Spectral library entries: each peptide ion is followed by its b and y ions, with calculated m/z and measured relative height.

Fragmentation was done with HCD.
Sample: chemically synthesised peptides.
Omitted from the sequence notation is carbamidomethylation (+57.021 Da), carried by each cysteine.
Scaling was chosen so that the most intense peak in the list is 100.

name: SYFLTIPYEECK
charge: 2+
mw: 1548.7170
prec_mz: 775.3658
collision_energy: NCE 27
m/e  I(rel) %  label
147.113  1  y1
251.103  25  b2
307.143  6  y2
398.171  29  b3
413.176  1  y6^2+
436.186  4  y3
469.718  1  y7^2+
511.255  5  b4
565.229  4  y4
612.303  5  b5
650.318  1  y10^2+
725.387  1  b6
728.292  3  y5
825.345  100  y6
938.429  19  y7
1039.476  28  y8
1152.561  12  y9
1299.629  6  y10

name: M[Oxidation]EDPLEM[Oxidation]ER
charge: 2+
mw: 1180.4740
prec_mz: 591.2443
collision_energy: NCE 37
m/e  I(rel) %  label
175.119  26  y1
277.085  44  b2
304.162  12  y2
392.112  41  b3
395.692  25  y6^2+
451.197  19  y3
453.205  1  y7^2+
489.165  2  b4
580.240  30  y4
602.249  1  b5
693.324  19  y5
790.376  100  y6
905.403  14  y7
1034.446  4  y8

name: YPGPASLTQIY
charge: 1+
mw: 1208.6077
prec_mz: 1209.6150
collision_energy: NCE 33
m/e  I(rel) %  label
182.081  9  y1
261.123  20  b2
318.145  17  b3
415.198  8  b4
423.224  3  y3
486.235  75  b5
524.271  7  y4
573.267  28  b6
686.351  60  b7
724.388  16  y6
787.398  39  b8
892.477  24  y8
915.457  100  b9
949.499  25  y9
1028.541  89  b10
1046.552  75  y10

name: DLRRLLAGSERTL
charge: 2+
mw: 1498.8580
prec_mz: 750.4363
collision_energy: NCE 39
m/e  I(rel) %  label
132.102  10  y1
229.118  22  b2
233.150  19  y2
385.219  18  b3
389.251  35  y3
518.293  5  y4
541.320  2  b4
558.330  18  y10^2+
634.365  27  b11^2+
636.381  33  y11^2+
692.923  100  y12^2+
846.468  27  y8
895.547  3  b8
959.552  31  y9
1111.622  5  b10
1115.653  10  y10